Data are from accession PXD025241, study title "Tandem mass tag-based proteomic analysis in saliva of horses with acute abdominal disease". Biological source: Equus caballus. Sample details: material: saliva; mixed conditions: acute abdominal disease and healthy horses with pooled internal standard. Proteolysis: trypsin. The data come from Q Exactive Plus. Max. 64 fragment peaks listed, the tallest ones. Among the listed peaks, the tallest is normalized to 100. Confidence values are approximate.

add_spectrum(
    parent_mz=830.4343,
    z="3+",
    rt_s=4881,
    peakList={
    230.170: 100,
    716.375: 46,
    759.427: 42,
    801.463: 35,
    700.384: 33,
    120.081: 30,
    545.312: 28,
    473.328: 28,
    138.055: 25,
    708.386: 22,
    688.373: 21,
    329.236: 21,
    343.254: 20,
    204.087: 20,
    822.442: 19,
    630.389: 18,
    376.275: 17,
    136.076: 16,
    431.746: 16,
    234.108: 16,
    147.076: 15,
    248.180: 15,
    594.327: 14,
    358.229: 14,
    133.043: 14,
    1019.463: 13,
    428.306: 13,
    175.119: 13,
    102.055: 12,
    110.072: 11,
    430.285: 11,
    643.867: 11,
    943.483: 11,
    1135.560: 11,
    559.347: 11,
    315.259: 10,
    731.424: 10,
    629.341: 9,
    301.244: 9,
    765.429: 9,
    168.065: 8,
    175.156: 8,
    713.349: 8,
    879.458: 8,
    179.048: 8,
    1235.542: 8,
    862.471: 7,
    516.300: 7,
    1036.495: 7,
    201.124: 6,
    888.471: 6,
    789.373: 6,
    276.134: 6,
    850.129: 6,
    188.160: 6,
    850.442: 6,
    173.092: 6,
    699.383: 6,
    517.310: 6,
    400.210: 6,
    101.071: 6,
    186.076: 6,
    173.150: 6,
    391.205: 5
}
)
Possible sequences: {"[+229.1629]-K[+229.1629]C[+57.0215]DPVEVELDNQVVTASQ": "85%"}
Molecular formula: C100[13C]8H179N25[15N]2O37S | Calculated mass: 2488.2885 Da | Mass error: -3.0 ppm | Share of listed intensity explained: 29% | Bond coverage: 9 of 17 | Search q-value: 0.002 | Neutral mass: 2488.281 Da | Termini: one end was not made by the enzyme
Fragment annotation: 147.076 is y1 | 234.108 is y2 | 862.471 is b3 | 431.746 is b3²⁺ | 594.327 is b6²⁺ | 643.867 is b7²⁺ | 708.386 is b8²⁺ | 822.442 is b10²⁺ | 879.458 is b11²⁺ | 943.483 is b12²⁺ | 699.383 is b8-H2O²⁺ | 101.071 is imm(Q) | 102.055 is imm(E) | 133.043 is imm(C(cam)) | 230.170 is cleaved tag